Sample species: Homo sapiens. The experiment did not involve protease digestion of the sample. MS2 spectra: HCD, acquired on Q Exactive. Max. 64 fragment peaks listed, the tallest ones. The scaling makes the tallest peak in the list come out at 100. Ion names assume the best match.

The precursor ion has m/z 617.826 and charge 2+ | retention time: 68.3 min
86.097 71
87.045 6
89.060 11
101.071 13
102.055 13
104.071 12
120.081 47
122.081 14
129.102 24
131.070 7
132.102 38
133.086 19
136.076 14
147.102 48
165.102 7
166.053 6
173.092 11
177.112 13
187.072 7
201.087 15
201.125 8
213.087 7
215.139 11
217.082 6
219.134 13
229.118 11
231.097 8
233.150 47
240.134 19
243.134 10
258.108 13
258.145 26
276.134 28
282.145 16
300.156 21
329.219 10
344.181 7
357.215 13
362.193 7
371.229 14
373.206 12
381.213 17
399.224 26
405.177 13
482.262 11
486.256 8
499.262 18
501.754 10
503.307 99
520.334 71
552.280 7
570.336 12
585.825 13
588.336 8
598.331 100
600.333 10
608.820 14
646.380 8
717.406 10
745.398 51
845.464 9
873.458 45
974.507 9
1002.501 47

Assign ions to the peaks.
immonium L/I = 86.097, immonium Q = 101.071, immonium E = 102.055, immonium F = 120.081, y1 = 132.102, EA-CO internal = 173.092, EA internal = 201.087, ET-H2O internal = 213.087, y2-H2O = 215.139, ET internal = 231.097, y2 = 233.150, QE internal = 258.108, FQ internal = 276.134, y3-H2O = 344.181, y3 = 362.193, b7 2+ = 373.206, FQE internal = 405.177, b5 = 499.262, b9 2+ = 501.754, b10 2+ = 552.280, a6 = 570.336, b6 = 598.331, p-H2O 2+ = 608.820, a7 = 717.406, b7 = 745.398, a8 = 845.464, b8 = 873.458, a9 = 974.507, b9 = 1002.501

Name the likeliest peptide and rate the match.
REAAAVFQETL
ID confidence: 99%

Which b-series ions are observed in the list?
b5, b6, b7, b8, b9 and b10.